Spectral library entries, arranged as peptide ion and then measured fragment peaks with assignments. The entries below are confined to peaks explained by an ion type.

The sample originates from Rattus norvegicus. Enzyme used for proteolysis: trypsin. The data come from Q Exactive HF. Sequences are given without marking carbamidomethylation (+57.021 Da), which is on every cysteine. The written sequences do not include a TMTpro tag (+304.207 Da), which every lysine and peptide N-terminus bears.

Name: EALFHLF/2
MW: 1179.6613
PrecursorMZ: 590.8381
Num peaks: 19
110.071 100 H immonium
120.081 17 F immonium
166.086 1 y1
223.155 5 HL-CO internal
251.150 6 HL internal
257.140 2 FH-CO internal
279.171 2 y2
285.135 3 FH internal
398.219 2 y3-H2O
416.229 4 y3
434.257 6 b1
477.299 1 a2
505.294 17 b2
618.378 53 b3
737.452 14 a4
765.447 87 b4
874.511 6 a5
902.506 10 b5
1180.668 1 precursor
Est. probability: 99%